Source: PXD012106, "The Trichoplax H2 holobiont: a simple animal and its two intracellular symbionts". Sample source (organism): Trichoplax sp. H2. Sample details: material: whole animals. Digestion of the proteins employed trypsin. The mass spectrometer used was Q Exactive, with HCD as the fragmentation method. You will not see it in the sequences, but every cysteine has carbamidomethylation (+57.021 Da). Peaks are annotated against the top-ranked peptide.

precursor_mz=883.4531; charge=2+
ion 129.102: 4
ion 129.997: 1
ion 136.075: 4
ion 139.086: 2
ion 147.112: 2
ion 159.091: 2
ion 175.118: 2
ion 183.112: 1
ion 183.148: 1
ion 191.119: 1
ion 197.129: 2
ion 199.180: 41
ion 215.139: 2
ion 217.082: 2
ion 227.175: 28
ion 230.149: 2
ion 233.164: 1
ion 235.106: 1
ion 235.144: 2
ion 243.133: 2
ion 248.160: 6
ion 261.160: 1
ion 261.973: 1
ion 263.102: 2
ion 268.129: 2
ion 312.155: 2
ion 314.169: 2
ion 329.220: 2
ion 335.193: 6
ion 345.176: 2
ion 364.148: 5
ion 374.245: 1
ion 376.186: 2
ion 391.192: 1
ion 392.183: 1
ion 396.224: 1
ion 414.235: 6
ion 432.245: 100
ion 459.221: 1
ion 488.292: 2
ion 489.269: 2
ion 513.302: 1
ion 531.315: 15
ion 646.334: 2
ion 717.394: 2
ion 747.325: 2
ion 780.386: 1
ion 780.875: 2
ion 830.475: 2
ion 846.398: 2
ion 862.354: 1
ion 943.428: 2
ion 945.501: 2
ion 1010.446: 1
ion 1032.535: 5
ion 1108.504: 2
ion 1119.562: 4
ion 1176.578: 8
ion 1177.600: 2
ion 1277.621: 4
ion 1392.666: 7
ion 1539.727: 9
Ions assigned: 129.10 is y1-H2O, 147.11 is y1, 159.09 is imm. W, 197.13 is internal VP, 199.18 is a2, 217.08 is internal DT, 227.18 is b2, 230.15 is y2-H2O, 233.16 is internal LF-CO, 235.11 is internal FD-CO, 248.16 is y2, 261.16 is internal LF, 263.10 is internal FD, 335.19 is y3, 364.15 is internal FDT, 374.25 is b3, 376.19 is internal LFD, 414.24 is y4-H2O, 432.25 is y4, 489.27 is b4, 513.30 is y5-H2O, 531.32 is y5, 717.39 is y6, 830.48 is y7, 945.50 is y8, 1032.54 is y9, 1119.56 is y10, 1176.58 is y11, 1277.62 is y12, 1392.67 is y13, 1539.73 is y14
What it could be:
1) ILFDTGSSDLWVPSTK, probability 0.99
Formula: C81H124N18O26; Precursor mass error: -1.0 ppm; Matched intensity: 84%; Cleavages seen: 14 of 15; From protein: Peptidase A1 domain-containing protein (TRIADDRAFT_36922, B3RK44); Protein positions: 82-97; Measured neutral mass: 1764.892 Da; Residues the ladder does not order: none